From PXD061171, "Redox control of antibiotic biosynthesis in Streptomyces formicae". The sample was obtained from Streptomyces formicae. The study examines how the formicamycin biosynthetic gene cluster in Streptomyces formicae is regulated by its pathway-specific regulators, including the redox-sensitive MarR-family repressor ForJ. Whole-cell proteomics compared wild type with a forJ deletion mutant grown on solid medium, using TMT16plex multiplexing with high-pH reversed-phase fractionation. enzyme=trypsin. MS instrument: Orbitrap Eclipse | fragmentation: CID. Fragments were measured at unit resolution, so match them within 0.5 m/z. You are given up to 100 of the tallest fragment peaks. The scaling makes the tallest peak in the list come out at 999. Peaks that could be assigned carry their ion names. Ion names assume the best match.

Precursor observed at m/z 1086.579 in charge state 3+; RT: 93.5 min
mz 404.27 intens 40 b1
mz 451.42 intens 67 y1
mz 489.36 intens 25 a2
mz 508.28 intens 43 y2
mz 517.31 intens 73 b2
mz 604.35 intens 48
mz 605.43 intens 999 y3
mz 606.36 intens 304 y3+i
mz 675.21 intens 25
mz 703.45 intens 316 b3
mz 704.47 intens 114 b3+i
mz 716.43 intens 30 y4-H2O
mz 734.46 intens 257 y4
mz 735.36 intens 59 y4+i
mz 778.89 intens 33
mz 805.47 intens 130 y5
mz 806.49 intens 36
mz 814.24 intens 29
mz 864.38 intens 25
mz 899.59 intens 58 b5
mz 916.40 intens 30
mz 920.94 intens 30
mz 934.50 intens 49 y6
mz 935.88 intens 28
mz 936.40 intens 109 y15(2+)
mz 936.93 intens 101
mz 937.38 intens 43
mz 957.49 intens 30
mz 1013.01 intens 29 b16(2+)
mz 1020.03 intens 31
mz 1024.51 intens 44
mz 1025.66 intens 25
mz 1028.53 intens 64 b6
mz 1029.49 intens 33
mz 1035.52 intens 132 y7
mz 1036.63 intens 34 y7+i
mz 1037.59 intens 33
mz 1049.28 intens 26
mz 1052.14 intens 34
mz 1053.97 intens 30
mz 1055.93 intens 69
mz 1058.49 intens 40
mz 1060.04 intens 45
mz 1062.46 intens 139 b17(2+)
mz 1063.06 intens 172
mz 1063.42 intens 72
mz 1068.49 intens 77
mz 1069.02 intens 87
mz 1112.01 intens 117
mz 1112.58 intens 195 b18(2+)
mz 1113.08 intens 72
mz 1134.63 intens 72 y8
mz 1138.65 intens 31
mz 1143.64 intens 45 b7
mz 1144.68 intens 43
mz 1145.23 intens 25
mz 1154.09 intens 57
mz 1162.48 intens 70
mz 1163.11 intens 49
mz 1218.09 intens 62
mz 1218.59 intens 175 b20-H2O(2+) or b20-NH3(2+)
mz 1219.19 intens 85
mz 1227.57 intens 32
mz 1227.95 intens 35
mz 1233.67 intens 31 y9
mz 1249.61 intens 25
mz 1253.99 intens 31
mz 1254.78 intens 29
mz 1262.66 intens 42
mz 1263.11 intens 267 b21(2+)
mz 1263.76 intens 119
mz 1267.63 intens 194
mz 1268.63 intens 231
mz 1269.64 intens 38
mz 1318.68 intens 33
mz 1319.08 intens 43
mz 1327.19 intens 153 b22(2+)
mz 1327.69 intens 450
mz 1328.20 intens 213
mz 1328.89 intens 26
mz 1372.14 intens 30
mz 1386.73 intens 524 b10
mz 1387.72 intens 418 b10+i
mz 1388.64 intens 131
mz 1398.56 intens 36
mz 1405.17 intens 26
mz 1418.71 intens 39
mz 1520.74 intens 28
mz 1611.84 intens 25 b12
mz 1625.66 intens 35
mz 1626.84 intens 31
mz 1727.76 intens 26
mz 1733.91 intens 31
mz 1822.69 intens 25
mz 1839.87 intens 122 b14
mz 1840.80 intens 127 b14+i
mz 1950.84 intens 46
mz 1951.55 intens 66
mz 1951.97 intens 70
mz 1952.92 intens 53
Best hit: [TMTpro]-VLWPVEDGGEPQDLGQVVTEAEPGK[TMTpro]
Probability correct: 99%
Modifications: a TMTpro tag on the N-terminus and a TMTpro tag on K25; Protein: Transcriptional regulator, ArsR family (KY5_7522c, A0A291QL40); Protein's organism: Streptomyces formicae